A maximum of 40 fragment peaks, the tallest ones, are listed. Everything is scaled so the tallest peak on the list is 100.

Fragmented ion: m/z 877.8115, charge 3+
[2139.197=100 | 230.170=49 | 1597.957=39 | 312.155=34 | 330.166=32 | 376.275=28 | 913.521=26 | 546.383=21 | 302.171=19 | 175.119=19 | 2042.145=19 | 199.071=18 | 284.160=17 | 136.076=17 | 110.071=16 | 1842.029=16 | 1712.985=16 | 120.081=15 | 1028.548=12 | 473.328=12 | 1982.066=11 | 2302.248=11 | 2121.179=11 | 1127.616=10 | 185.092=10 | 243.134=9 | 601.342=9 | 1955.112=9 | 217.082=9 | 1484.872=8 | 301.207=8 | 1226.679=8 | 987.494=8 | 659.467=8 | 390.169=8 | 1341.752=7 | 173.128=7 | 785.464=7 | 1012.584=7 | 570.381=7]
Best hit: [Acetyl]-SSLYPSLEDLK[TMT6plex]VDQAIQAQVR
Assignment confidence: confident
PTMs: acetylation on the N-terminus and a TMT 6/10/11-plex tag on K11 | Formula: C113[13C]4H192N29[15N]O38 | Intensity explained: 73% | Backbone bonds with an ion: 15 of 20 | From protein: Syntenin-2 (SDCBP2, Q9H190) | Position in protein: 2-22 | Precursor neutral mass: 2630.413 Da | Order not shown by the fragments: S1-S2, A15-I16, Q17-V20
Matched peaks: 136.076 -> imm Y, 175.119 -> y1, 185.092 -> int. PS, 199.071 -> b2-H2O, 217.082 -> b2, 230.170 -> intact tag, 243.134 -> int. LE, 302.171 -> a3, 312.155 -> b3-H2O, 330.166 -> b3, 601.342 -> y5, 785.464 -> y7, 913.521 -> y8, 1028.548 -> y9, 1127.616 -> y10, 1484.872 -> y11, 1597.957 -> y12, 1712.985 -> y13, 1842.029 -> y14, 1955.112 -> y15, 2042.145 -> y16, 2121.179 -> y17-H2O, 2139.197 -> y17, 2302.248 -> y18

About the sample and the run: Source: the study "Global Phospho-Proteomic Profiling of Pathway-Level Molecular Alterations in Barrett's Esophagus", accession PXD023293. In terms of species, the sample is from Homo sapiens. Recorded for this sample: material: esophageal biopsy; multiplexed: Barrett's esophagus, paired adjacent normal and non-Barrett's control biopsies. The proteins had been digested by trypsin. MS/MS acquired on Q Exactive HF-X. Processing: isotope clusters collapsed and converted to charge 1; other peaks left as measured.